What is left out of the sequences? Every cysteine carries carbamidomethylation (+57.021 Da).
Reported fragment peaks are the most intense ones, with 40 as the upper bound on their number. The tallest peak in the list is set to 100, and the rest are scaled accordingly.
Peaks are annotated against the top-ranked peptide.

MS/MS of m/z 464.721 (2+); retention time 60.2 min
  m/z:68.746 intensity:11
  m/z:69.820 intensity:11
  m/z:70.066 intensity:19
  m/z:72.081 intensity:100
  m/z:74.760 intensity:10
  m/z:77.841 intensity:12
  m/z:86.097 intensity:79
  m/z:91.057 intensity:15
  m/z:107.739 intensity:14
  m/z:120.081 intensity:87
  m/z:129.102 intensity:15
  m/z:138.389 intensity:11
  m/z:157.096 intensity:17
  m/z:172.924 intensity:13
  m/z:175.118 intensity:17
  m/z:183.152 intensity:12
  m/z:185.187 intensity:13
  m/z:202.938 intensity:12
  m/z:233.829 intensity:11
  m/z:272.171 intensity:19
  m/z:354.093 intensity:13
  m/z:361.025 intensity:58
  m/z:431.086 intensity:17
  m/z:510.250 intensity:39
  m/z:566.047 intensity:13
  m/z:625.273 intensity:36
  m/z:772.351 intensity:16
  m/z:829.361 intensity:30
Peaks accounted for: [(175.118, "y1 +R"), (510.250, "y4 +MFG"), (625.273, "y5 +D"), (829.361, "y7 +GF"), (157.096, "b2 +VG"), (129.102, "a2"), (72.081, "V immonium"), (120.081, "F immonium")]
Proposed peptide: VGFDMFGR (confidence 99%)
Mods: none; Cleavages seen: 5 of 7; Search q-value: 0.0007; Protein: Eukaryotic translation initiation factor 3 subunit K (ASPBRDRAFT_196149, A0A1L9UJZ5); Location: 234-241; Organism: Aspergillus brasiliensis; Precursor neutral mass: 927.427 Da; Order not fixed by the main ion series: M5-G7

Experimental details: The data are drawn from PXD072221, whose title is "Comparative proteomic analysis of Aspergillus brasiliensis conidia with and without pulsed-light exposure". Sample species: Aspergillus brasiliensis CBS 101740. Experimental condition: strain: CBS 101740; material: conidia; treatment: pulsed light; dose: 1.24 J/cm2. The digest was prepared with trypsin. Measured on Q Exactive HF.